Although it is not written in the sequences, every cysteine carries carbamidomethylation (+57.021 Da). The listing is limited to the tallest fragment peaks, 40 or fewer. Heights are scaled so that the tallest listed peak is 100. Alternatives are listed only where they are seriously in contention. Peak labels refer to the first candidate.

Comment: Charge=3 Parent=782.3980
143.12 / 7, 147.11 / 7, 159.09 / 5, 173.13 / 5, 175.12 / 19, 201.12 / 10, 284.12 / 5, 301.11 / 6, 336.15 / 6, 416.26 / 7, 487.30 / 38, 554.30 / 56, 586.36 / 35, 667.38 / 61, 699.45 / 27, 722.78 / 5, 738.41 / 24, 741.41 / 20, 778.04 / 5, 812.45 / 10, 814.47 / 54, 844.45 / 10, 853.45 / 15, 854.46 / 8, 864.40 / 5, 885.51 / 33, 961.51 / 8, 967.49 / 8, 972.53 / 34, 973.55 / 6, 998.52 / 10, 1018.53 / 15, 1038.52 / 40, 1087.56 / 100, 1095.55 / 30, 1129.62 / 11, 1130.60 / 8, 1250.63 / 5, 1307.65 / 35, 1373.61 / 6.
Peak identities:
m/z 175.12: y(1)+
m/z 301.11: int ADN
m/z 416.26: y(3)+
m/z 487.30: y(4)+
m/z 554.30: b(5)+
m/z 586.36: y(5)+
m/z 667.38: b(6)+
m/z 699.45: y(6)+
m/z 738.41: b(7)+
m/z 814.47: y(7)+
m/z 853.45: b(8)+
m/z 885.51: y(8)+
m/z 967.49: b(9)+
m/z 972.53: y(9)+
m/z 1038.52: b(10)+
m/z 1087.56: y(10)+
m/z 1095.55: b(11)+
m/z 1250.63: y(11)+
m/z 1307.65: y(12)+
Sequence: M[+15.9949]LPT[-18.0106]IIADNAGYDSADLVAQLR, 70%; MLP[+15.9949]T[-18.0106]IIADNAGYDSADLVAQLR, 10%; something unlisted, 20%

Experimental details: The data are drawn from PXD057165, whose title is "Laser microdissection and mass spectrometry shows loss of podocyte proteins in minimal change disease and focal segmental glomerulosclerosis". organism=Homo sapiens. Sample details: material: kidney glomeruli (laser-microdissected, FFPE biopsy); clinical group: control (time zero kidney transplant). Protease used: trypsin. The instrument used was Q Exactive.